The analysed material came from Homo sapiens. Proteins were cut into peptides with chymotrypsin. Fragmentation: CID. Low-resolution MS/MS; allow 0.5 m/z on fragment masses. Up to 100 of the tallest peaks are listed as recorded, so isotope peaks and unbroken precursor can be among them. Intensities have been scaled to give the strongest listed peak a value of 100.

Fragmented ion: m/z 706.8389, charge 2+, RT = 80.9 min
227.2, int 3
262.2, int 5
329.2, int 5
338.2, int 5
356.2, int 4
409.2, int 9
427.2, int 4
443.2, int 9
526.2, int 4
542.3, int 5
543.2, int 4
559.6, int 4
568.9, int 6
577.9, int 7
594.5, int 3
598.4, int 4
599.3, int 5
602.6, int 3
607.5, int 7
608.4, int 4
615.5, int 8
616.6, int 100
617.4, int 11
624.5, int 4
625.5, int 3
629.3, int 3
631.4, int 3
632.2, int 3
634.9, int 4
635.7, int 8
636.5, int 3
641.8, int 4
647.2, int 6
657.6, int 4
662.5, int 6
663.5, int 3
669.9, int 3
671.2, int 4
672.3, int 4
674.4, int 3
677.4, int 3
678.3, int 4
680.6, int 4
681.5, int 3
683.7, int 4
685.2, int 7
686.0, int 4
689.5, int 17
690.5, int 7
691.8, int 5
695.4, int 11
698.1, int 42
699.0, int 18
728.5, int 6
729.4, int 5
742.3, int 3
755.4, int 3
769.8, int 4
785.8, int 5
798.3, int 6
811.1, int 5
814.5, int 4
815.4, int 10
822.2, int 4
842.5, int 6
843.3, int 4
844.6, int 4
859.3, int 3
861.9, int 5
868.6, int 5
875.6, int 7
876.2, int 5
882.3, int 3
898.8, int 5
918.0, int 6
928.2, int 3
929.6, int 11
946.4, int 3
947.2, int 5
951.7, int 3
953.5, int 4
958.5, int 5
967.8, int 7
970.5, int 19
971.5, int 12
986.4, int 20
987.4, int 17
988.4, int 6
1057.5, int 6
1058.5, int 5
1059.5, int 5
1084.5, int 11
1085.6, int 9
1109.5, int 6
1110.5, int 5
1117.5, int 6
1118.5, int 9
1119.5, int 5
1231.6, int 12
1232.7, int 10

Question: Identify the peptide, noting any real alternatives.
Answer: IIEQNTDGVNFY (0.99)

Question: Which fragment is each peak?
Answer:
b2	227.2
y2	329.2
b3-18	338.2
b3	356.2
y3	443.2
y4	542.3
b5	598.4
y5	599.3
prec-18^2	698.1
y7-17	798.3
b7	814.5
y7	815.4
y8	929.6
b9-17	953.5
b9	970.5
b9 isotope	971.5
y9	1057.5
y9 isotope	1058.5
b10	1084.5
b10 isotope	1085.6
b11	1231.6
b11 isotope	1232.7

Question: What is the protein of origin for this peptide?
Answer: Retinoid-inducible serine carboxypeptidase (SCPEP1, Q9HB40), residues 259 to 270.

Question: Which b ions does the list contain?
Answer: b2, b3, b5, b7, b9, b10 and b11.

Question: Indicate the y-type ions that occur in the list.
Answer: y2, y3, y4, y5, y7, y8 and y9.